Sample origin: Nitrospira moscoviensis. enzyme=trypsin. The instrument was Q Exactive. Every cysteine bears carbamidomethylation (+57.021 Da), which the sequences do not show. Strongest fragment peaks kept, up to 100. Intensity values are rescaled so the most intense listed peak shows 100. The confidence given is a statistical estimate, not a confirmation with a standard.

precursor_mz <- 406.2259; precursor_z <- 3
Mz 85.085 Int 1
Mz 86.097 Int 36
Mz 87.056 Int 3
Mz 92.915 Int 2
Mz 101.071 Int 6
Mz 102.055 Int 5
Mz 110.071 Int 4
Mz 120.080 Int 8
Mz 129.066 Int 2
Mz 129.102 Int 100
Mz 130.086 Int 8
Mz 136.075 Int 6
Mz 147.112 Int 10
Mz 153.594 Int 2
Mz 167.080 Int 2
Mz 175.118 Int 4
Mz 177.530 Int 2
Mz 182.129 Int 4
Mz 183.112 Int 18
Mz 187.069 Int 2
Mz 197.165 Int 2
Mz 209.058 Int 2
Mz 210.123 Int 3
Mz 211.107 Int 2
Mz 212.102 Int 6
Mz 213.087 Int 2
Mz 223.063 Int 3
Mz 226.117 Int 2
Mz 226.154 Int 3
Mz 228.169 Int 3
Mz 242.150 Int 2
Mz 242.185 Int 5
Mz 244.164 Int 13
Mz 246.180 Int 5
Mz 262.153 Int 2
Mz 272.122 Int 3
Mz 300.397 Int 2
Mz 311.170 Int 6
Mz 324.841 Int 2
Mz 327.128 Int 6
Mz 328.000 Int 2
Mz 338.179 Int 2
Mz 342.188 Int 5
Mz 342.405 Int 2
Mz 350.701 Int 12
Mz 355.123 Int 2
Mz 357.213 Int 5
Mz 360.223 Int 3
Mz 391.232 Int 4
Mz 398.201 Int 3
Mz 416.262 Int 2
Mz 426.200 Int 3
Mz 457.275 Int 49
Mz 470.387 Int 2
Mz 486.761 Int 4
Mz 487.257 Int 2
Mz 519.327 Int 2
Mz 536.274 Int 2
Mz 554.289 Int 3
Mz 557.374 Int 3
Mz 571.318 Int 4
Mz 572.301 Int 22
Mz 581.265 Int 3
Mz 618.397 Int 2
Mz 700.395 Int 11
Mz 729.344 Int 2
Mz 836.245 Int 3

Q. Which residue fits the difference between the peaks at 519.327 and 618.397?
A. The gap comes to 99.070. The residue that fits is valine (V), residue mass 99.068.

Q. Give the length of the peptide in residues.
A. Number of residues: 11.

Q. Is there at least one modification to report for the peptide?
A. No modifications to list.

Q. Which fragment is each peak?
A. 147.112 -> y1+, 244.164 -> y2+, 391.232 -> y3+, 519.327 -> y4+, 618.397 -> y5+, 487.257 -> b9++, 129.102 -> y1-H2O+, 130.086 -> y1-NH3+, 226.154 -> y2-H2O+, 486.761 -> y9-NH3++, 210.123 -> b2-H2O+, 211.107 -> b2-NH3+, 338.179 -> b3-H2O+, 581.265 -> b6-H2O+, 101.071 -> a1+, 102.055 -> E immonium, 120.080 -> F immonium

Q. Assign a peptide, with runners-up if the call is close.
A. QVQGGEVKFPK
Estimated confidence: 99%